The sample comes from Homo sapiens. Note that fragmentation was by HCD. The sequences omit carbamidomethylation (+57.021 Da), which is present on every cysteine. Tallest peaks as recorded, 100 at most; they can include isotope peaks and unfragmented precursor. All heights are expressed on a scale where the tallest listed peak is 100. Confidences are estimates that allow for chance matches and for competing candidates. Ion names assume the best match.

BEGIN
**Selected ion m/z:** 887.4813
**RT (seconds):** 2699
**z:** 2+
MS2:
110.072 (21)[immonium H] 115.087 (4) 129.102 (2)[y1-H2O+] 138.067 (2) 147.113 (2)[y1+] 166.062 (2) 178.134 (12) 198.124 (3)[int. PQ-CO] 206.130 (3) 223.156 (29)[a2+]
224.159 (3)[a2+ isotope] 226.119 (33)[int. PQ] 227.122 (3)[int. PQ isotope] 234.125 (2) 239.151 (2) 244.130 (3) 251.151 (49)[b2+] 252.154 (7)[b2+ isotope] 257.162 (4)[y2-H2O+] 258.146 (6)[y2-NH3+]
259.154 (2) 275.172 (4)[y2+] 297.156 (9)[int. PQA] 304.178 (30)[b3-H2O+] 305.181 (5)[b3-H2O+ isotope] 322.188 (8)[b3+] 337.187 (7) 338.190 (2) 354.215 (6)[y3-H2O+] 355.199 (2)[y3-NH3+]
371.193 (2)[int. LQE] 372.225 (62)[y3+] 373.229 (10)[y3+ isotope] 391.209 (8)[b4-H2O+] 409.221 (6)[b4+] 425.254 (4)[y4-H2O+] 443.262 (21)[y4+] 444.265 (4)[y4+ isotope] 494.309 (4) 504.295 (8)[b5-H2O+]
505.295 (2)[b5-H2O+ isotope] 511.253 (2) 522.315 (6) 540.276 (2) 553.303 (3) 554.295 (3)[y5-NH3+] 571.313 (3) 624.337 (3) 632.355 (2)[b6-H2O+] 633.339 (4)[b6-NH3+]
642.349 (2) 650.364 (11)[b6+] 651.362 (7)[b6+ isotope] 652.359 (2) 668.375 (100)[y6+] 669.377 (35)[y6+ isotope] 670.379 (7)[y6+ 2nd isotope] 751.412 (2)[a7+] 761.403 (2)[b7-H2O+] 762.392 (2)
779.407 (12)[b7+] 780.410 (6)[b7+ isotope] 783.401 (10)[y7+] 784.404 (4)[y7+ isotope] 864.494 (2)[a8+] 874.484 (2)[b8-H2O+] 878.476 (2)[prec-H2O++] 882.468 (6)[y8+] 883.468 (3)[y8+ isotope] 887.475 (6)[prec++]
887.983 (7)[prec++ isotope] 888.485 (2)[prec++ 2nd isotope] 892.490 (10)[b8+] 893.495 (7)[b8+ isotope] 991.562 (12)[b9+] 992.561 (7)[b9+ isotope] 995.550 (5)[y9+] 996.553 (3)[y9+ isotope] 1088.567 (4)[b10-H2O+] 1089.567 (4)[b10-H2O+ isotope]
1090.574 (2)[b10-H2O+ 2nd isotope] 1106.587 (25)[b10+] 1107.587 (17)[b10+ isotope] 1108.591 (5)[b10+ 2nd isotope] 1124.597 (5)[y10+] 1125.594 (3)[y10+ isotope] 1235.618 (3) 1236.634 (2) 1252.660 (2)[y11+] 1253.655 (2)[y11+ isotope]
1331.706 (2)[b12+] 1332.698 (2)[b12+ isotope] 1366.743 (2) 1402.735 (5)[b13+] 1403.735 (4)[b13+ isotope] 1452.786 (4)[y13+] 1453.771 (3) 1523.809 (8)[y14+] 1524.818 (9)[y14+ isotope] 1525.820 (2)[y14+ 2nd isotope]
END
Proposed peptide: HLASLQELVDPQAPQK
Assignment confidence: 99%
Modified residues: none
Chemical formula: C78H128N22O25
Precursor mass error: +3.4 ppm
Taxon: Homo sapiens
Observed mass: 1772.948 Da